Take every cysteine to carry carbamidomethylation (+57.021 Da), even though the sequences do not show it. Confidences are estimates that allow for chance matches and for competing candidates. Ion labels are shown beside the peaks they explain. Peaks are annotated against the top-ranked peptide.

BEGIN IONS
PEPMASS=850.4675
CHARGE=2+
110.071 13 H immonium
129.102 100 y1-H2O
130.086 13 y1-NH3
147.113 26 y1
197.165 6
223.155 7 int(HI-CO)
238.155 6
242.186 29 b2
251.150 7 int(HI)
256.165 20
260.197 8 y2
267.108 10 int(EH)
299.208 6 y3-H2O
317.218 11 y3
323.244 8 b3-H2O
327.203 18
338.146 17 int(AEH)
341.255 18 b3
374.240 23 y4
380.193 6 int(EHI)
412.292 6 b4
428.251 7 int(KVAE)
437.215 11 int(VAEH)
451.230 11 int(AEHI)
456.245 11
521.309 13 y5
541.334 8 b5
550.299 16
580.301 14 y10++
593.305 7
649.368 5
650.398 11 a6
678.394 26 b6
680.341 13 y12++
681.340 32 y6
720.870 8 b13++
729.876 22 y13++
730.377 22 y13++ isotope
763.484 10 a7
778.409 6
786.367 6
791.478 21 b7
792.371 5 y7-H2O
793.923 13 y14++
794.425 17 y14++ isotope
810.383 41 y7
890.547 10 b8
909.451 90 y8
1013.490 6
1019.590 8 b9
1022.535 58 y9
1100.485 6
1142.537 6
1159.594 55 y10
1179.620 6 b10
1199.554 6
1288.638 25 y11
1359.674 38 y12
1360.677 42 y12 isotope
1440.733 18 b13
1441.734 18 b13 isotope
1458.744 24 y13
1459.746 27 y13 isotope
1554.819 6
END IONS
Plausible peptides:
- IKVAEHIVECFGGIK	firm
Formula: C77H126N20O21S
Calculated mass: 1698.9127 Da
Bond coverage: 14 of 14

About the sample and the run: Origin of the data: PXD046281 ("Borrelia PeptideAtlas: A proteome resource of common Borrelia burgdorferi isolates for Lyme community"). The sample is from Borreliella burgdorferi. Sample details: run type: fraction series; strain: B31-5A4; extract: total proteome, high pH reversed-phase fractionation; fraction: fraction 11.